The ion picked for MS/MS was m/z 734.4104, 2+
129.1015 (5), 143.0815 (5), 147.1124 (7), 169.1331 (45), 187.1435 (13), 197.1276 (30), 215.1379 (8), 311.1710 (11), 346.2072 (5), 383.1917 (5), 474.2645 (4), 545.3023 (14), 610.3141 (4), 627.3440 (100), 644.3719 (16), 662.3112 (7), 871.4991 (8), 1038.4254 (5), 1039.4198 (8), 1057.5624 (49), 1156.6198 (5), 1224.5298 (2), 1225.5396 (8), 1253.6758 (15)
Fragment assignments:
129.10	y1-H2O+
147.11	y1+
187.14	a2+
197.13	b2-H2O+
215.14	b2+
346.21	y3+
383.19	internal PVGE
474.26	y4+
545.30	y5+
610.31	internal PVGENI
627.34	y12++
644.37	y6+
871.50	y8+
1057.56	y10+
1156.62	y11+
1253.68	y12+
Proposed sequence: LTPVGENIVAQAQK, 99%
Mods: none
Calculated monoisotopic mass: 1466.8093 Da
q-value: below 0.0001
Protein match: Oxidative and nitrosative stress transcriptional dual regulator (oxyR, Q88C74)
Observed mass: 1466.806 Da

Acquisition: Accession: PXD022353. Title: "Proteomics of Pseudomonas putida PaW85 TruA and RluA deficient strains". Sample origin: Pseudomonas putida KT2440. Sample conditions: strain: PaW85 (KT2440 isogenic); material: whole cells; genotype: rluA deletion; medium: M9 glucose + casamino acids; time: mid-log phase. The digestion used trypsin. Instrument of acquisition: LTQ Orbitrap XL.